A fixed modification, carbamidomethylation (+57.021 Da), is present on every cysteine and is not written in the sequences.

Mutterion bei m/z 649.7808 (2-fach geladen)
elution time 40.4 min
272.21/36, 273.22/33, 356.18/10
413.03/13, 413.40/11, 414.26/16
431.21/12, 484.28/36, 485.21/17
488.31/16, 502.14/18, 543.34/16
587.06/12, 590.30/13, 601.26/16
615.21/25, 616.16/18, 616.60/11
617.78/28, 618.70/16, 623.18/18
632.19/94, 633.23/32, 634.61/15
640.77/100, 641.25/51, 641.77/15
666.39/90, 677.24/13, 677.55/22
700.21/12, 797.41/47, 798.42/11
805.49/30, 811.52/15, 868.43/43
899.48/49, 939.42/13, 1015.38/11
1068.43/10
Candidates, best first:
  ETEAAMGDM(ox)LSK, firm
Elemental formula: C51H87N13O22S2
Precursor error: -4.6 ppm
Bonds covered: 6 of 11
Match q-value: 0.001
Source protein: Kinesin motor domain-containing protein (AB1Y20_009661, A0AB34K2N5)
Location: 622-633
Precursor neutral mass: 1297.547 Da
Order not shown by the fragments: E1-T2, G7-D8, M9-K12
Matched peaks: 666.39 is y6 | 797.41 is y7 | 868.43 is y8 | 939.42 is y9 | 1068.43 is y10 | 431.21 is b4 | 502.14 is b5 | 805.49 is b8 | 413.03 is b4-18 | 484.28 is b5-18 | 615.21 is b6-18 | 640.77 is precursor-18(2+) | 798.42 is y7 13C

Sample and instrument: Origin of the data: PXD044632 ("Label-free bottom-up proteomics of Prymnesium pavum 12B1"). organism=Prymnesium parvum. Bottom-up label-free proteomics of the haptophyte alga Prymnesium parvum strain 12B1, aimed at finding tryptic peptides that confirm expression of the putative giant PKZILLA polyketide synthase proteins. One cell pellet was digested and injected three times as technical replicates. Sample conditions: strain: 12B1; material: lyophilized cell pellet; extract: tryptic peptides (urea/SDS lysate). The proteins were cleaved with trypsin. The measurements used Orbitrap Fusion as the mass spectrometer and CID for fragmentation. Fragment m/z values are accurate only to about 0.5.